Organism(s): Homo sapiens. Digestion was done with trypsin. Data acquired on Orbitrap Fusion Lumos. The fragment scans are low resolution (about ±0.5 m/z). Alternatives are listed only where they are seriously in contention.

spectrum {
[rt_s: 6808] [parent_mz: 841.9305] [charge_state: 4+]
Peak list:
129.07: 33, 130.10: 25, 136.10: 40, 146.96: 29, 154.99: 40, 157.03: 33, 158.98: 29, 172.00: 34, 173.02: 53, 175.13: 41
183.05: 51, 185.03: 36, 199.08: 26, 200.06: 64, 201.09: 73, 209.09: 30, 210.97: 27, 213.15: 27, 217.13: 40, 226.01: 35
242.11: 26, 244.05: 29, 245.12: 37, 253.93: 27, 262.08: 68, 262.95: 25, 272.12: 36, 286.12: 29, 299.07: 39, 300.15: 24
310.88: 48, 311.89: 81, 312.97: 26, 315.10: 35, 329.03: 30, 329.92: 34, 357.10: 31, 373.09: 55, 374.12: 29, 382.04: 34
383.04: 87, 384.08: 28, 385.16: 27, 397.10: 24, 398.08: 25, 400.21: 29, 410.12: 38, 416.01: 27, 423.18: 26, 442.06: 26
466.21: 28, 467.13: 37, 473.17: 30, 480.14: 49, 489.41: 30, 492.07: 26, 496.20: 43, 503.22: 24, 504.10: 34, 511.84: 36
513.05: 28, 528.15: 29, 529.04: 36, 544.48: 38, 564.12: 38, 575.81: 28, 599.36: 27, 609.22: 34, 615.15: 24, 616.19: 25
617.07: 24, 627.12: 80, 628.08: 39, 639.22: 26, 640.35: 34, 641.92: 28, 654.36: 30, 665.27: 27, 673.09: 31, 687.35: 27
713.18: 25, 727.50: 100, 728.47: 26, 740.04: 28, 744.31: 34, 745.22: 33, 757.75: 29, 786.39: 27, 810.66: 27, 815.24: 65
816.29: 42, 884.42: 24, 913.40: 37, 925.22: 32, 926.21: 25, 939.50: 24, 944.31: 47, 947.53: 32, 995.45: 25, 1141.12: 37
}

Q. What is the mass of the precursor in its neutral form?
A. (m/z − 1.00728) × 4 = 3363.693 Da.

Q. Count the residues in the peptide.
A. It has 31 residues.

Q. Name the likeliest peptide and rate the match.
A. QAEAILSNQEYTLAHLEPPDSLEAAEAGIRK (confidence 99%)

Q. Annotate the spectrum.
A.
136.10: imm(Y)
146.96: y1
172.00: a2
200.06: b2
286.12: y2-NH3
329.03: b3
400.21: b4
416.01: y3
473.17: y4
544.48: y5
673.09: y6 or y19+++
713.18: b7
744.31: y7
815.24: y8
816.29: y8 iso1
944.31: y9
1141.12: y21++